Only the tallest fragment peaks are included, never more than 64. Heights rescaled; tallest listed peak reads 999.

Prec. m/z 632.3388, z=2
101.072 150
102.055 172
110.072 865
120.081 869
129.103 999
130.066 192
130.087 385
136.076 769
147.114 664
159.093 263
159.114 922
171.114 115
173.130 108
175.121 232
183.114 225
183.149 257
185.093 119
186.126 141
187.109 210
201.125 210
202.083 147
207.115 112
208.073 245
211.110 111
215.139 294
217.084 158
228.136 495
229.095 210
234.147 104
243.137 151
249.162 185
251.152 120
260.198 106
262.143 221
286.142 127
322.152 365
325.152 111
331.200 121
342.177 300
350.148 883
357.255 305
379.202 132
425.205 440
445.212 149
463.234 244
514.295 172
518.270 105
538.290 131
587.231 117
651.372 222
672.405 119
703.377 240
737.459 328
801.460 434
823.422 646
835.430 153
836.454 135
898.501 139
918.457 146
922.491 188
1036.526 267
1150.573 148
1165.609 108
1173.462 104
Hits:
1) INNVGDLIYDK, 0.90
Theoretical neutral mass: 1262.6507 Da; Explained intensity: 35%; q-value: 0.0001; Order not fixed by the main ion series: G5-D6
Identified fragments: y1 (147.11) | y2 (262.14) | y3 (425.21) | y4 (538.29) | y5 (651.37) | y7 (823.42) | y8 (922.49) | y9 (1036.53) | y10 (1150.57) | b2 (228.14) | b3 (342.18) | y1-H2O (129.10) | y1-NH3 (130.09) | b2-NH3 (211.11) | b3-NH3 (325.15) | internal GDL (286.14) | immonium Y (136.08)

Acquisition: The sample was obtained from Saccharomyces cerevisiae. Digest: trypsin.